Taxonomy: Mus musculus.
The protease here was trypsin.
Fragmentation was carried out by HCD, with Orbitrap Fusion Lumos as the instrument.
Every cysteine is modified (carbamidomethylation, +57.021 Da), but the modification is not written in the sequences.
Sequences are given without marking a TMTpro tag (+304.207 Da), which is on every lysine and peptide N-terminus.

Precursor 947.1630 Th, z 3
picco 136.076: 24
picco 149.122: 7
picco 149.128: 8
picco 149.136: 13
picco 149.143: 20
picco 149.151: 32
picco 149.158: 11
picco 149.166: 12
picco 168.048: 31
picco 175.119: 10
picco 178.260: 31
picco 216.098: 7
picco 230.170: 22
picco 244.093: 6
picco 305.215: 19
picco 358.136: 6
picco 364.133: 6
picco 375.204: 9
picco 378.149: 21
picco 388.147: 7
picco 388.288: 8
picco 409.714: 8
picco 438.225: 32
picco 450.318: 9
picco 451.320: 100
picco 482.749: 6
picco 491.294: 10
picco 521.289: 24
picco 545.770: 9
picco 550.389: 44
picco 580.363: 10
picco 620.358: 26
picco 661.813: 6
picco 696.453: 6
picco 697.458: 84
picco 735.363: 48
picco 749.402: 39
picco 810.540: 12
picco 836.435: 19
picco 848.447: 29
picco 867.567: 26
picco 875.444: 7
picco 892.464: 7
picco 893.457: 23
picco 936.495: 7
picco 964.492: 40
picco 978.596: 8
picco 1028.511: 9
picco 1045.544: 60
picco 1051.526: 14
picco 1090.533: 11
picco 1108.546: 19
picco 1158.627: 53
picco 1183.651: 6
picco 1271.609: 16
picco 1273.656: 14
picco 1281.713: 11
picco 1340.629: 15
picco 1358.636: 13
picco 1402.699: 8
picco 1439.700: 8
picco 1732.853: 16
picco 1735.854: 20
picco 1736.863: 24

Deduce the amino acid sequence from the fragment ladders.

The neutral mass of the precursor (m/z 947.1630, 3+) is 2838.467 Da.

y ladder, starting at 19.018 for water plus a proton, read from the C-terminus:
y1 451.320: +432.302 = K(+304.21)
y2 550.389: +99.069 = V
y3 697.458: +147.069 = F
y4 810.540: +113.082 = L/I
y5 867.567: +57.027 = G
y(n) 1281.713: +414.146 = a gap (residues unknown)
Step from the final y ion to the whole peptide (MH+): 1557.76 = a gap (residues unknown)

b series, read from the N-terminus, beginning at a proton (1.007):
b2 521.289: +520.282 = a gap, perhaps D + T, or E + S, after taking off the terminal +304.21
b3 620.358: +99.069 = V
b4 749.402: +129.044 = E
b5 836.435: +87.033 = S
b6 893.457: +57.022 = G
b7 964.492: +71.035 = A
b8 1051.526: +87.034 = S
b9 1108.546: +57.020 = G
b10 1271.609: +163.063 = Y
b11 1358.636: +87.027 = S

Across the two ladders, b 1358.636 to the complement of y 1281.713: 200.13 = a gap, perhaps L/I + S, or T + V

Result: [gap 520.282]VESGASGYS[gap 200.13][gap 414.146]GLFVK, incomplete where a mass is shown. Leu and Ile weigh the same, so both are written L.

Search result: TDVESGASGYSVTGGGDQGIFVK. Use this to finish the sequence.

[TMTpro]-TD accounts for the 520.282 gap (calc. 520.282).
VT accounts for the 200.13 gap (calc. 200.116).
GGGDQ accounts for the 414.146 gap (calc. 414.150).
Peptide mass: 2838.453 Da (calculated).

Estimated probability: 99%
What each peak is: 451.320 = y1, 697.458 = y3, 550.389 = y2, 964.492 = b7, 749.402 = b4, 620.358 = b3, 867.567 = y5, 521.289 = b2, 136.076 = Imm-Y, 893.457 = b6, 1108.546 = b9, 836.435 = b5, 305.215 = whole tag, 1271.609 = b10, 1340.629 = b11-H2O, 1051.526 = b8, 1358.636 = b11, 810.540 = y4, 1090.533 = b9-H2O, 1281.713 = y10, 978.596 = y6-NH3, 1439.700 = b12-H2O, 936.495 = a7, 216.098 = internal-SGA, 875.444 = b6-H2O, 244.093 = internal-DQ, 358.136 = internal-GGDQ